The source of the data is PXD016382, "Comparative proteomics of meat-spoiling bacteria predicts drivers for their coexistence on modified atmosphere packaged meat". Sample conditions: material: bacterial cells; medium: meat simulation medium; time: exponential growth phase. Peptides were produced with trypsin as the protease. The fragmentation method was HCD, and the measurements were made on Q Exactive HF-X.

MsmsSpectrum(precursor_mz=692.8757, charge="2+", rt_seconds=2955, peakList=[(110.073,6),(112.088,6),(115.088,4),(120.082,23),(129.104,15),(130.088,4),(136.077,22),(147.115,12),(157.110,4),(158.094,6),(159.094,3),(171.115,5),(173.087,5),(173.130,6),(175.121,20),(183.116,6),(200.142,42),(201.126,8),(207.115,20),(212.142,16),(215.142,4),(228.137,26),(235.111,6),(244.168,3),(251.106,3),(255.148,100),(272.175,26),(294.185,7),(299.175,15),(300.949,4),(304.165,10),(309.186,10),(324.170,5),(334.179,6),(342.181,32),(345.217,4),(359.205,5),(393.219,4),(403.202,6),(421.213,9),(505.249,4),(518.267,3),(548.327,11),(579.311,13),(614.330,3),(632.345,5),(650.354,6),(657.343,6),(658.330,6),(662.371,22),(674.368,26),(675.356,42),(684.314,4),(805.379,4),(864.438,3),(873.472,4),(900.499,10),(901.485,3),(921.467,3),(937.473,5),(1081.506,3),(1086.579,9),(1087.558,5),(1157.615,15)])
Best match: NIAWSDKYIFK (near certain, 99%)
Modified residues: none | Error: +13.1 ppm | Share of listed intensity explained: 29% | Bond coverage: 5 of 10 | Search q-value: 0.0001 | Taxon: Leuconostoc gelidum | Order taken from the database: N1-I2, S5-I9
Explained peaks: y1 at 147.115, y2 at 294.185, y7 at 900.499, y8 at 1086.579, y9 at 1157.615, y9²⁺ at 579.311, b2 at 228.137, b3 at 299.175, y1-H2O at 129.104, y1-NH3 at 130.088, a2 at 200.142, immonium F at 120.082, immonium Y at 136.077, immonium W at 159.094